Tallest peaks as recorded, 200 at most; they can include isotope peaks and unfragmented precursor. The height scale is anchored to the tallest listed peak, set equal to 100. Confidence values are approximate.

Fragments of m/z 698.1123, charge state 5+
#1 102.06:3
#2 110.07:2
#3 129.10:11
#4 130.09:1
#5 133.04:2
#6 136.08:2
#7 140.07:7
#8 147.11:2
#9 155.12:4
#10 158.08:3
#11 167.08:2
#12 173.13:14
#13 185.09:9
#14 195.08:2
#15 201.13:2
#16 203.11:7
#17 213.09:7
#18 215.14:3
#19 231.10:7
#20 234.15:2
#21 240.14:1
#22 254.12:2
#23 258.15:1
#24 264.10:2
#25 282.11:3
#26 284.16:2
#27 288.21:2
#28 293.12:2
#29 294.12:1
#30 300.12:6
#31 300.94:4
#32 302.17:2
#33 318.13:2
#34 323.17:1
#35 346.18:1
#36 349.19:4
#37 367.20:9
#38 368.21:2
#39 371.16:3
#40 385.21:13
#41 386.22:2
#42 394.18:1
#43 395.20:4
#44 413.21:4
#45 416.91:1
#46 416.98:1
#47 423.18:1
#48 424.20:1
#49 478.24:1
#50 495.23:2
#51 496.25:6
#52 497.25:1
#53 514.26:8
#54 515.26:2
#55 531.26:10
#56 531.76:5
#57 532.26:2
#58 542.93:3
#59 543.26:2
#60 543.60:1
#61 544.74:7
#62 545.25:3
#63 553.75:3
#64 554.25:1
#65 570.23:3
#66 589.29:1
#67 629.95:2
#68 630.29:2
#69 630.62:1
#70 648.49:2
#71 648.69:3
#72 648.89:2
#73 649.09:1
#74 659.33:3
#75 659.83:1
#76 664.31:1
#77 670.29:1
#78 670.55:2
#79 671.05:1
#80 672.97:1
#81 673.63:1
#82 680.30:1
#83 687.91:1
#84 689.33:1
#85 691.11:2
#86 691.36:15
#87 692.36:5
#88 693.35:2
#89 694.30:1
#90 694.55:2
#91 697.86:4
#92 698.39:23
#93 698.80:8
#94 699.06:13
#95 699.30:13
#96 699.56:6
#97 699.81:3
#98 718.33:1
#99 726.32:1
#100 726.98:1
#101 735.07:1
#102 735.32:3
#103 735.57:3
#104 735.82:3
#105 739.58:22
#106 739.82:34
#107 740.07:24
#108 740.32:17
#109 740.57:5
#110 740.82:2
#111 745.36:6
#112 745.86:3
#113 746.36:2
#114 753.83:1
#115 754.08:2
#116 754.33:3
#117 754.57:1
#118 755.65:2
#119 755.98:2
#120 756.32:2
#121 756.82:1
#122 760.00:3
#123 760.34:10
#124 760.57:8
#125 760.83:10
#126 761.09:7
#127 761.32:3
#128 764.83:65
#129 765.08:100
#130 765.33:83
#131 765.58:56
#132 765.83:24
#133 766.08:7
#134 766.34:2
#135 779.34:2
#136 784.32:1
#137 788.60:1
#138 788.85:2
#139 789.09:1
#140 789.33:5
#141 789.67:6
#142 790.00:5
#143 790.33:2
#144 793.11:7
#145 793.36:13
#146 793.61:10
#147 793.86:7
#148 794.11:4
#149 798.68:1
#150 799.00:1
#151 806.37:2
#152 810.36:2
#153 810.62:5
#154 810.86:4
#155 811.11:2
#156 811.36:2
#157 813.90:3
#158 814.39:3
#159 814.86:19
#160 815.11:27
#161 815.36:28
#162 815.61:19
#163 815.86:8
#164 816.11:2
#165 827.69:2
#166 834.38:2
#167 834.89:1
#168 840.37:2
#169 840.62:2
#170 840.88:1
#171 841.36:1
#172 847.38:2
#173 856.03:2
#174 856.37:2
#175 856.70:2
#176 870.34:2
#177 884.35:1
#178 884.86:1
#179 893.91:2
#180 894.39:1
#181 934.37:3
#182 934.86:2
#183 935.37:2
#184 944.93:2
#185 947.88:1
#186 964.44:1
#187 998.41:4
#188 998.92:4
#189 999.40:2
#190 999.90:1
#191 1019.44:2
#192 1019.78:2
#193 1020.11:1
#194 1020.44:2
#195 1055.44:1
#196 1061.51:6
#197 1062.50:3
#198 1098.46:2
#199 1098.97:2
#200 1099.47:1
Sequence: ETSITYNREDTC[+57.0215]ETC[+57.0215]HGN[+0.9840]GAKPGTDPVTC[+57.0215]SK [0.85]; alternatively another sequence or form [0.15]
Modified residues: carbamidomethylation on C12, carbamidomethylation on C15, deamidation on N18 and carbamidomethylation on C29
Calculated mass: 3485.4770 Da
Backbone bonds with an ion: 21 of 30
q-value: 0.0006
Observed mass: 3485.525 Da
Order not fixed by the main ion series: E1-T2, T5-R8, E9-D10, G19-K21, G23-T24, P26-V27
Marked peaks: 102.06 a1; 110.07 H immonium; 129.10 y1-18; 130.09 y1-17; 133.04 C(cam) immonium; 136.08 Y immonium; 147.11 y1; 203.11 a2; 213.09 b2-18; 231.10 b2; 234.15 y2; 300.12 b3-18; 318.13 b3; 346.18 y6(2+); 394.18 y3; 413.21 b4-18; 478.24 y14(3+); 495.23 y4; 514.26 b5-18; 515.26 b5-18 13C; 531.26 y10(2+); 531.76 y10(2+) 13C; 532.26 y10(2+) 13C2; 542.93 y16(3+); 543.26 y16(3+) 13C; 543.60 y16(3+) 13C2; 629.95 y18(3+); 630.29 y18(3+) 13C; 630.62 y18(3+) 13C2; 659.33 y13(2+); 659.83 y13(2+) 13C; 672.97 y19(3+); 691.36 y6; 692.36 y6 13C; 726.32 y20(3+); 745.36 y15(2+); 745.86 y15(2+) 13C; 746.36 y15(2+) 13C2; 760.00 y21(3+); 806.37 y7; 813.90 y16(2+); 841.36 y23(3+); 893.91 y17(2+); 894.39 b24(3+); 964.44 y9; 1019.44 y27(3+); 1019.78 y27(3+) 13C; 1020.11 y27(3+) 13C2; 1061.51 y10; 1062.50 y10 13C

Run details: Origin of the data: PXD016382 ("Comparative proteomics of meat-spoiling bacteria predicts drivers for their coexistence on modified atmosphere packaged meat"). Conditions of this sample: material: bacterial cells; medium: meat simulation medium; time: exponential growth phase. The protein sample was treated with trypsin for digestion. Tandem mass spectra were obtained on Q Exactive HF-X by means of HCD fragmentation.